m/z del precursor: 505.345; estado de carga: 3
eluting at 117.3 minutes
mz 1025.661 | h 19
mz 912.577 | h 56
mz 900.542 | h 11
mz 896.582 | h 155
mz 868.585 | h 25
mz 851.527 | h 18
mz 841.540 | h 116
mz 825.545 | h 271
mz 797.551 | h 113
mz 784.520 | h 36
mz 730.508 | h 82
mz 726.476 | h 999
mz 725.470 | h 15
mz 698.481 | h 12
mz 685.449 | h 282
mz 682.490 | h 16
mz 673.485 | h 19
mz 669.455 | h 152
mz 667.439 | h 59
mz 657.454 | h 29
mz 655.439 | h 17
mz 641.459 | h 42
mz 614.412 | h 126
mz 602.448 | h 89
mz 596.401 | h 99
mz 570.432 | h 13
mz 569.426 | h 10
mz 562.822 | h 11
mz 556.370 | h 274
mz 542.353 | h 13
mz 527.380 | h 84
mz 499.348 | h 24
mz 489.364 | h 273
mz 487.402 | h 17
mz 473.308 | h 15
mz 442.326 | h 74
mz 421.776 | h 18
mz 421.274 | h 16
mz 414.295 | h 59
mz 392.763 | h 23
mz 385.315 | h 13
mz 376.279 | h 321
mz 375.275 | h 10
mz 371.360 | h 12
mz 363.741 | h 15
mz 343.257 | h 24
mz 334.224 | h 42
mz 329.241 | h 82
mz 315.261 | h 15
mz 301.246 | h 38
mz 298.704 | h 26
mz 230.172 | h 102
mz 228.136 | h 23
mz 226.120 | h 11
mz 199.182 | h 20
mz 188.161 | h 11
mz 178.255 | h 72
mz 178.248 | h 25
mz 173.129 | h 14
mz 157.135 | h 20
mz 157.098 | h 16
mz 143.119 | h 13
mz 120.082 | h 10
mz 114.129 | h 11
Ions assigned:
376.279 y1+
489.364 y2+
602.448 y3+
673.485 y4+
730.508 y5+
343.257 b1+
414.295 b2+
527.380 b3+
614.412 b4+
685.449 b5+
784.520 b6+
841.540 b7+
912.577 b8+
1025.661 b9+
542.353 y9-NH3++
596.401 b4-H2O+
667.439 b5-H2O+
315.261 a1+
657.454 a5+
228.136 internal AVG
230.172 intact tag
Assignment: (tmt)-LALSAVGALIK(tmt)
Chance of being right: 99%
PTMs: a TMT 6/10/11-plex tag on the N-terminus and a TMT 6/10/11-plex tag on K11; Elemental formula: C65[13C]8H130N14[15N]2O17; Share of listed intensity explained: 41%; Taxon: Desulfitobacterium hafniense; Measured neutral mass: 1513.013 Da; Cleavage: one end was not made by the enzyme

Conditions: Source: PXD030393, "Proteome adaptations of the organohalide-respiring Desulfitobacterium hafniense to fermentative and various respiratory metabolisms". Derived from Desulfitobacterium hafniense DCB-2. Sample conditions: strain: DCB-2; material: cells; extract: OFF-Gel peptide fraction; fraction: 12. Cleavage enzyme: trypsin. Instrument and fragmentation method: Orbitrap Fusion Lumos, HCD.